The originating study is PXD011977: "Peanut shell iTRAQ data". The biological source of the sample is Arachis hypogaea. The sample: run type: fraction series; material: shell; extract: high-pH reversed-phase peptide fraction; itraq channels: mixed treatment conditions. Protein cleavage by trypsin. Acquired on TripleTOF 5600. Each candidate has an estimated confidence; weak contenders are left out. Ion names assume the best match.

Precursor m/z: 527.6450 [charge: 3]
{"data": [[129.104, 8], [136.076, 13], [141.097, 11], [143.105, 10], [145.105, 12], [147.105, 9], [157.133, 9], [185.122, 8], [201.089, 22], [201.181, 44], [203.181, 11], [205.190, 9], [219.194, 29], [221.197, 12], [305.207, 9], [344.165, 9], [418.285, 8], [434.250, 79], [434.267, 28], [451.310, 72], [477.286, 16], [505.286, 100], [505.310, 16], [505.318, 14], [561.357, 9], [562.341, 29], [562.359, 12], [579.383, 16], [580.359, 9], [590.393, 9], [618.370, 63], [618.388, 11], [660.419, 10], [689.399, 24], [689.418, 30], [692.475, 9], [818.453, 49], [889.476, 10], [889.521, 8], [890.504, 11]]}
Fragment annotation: {"451.310": "y1 +K[iTRAQ8plex]", "579.383": "y2 +Q", "692.475": "y3 +L", "434.250": "b1 +[iTRAQ8plex]-E", "505.286": "b2 +A", "618.370": "b3 +I", "689.418": "b4 +A", "818.453": "b5 +E", "889.476": "b6 +A", "561.357": "y2-H2O", "562.359": "y2-NH3", "477.286": "a2", "590.393": "a3", "201.089": "int. AE", "305.207": "tag ion"}
Matches: {"[iTRAQ8plex]-EAIAEALQK[iTRAQ8plex]": "99%"}
PTMs: an iTRAQ 8-plex tag on the N-terminus and an iTRAQ 8-plex tag on K9; Formula: C56[13C]14H121N17[15N]2O21; Theoretical neutral mass: 1579.9395 Da; Precursor mass error: -16.6 ppm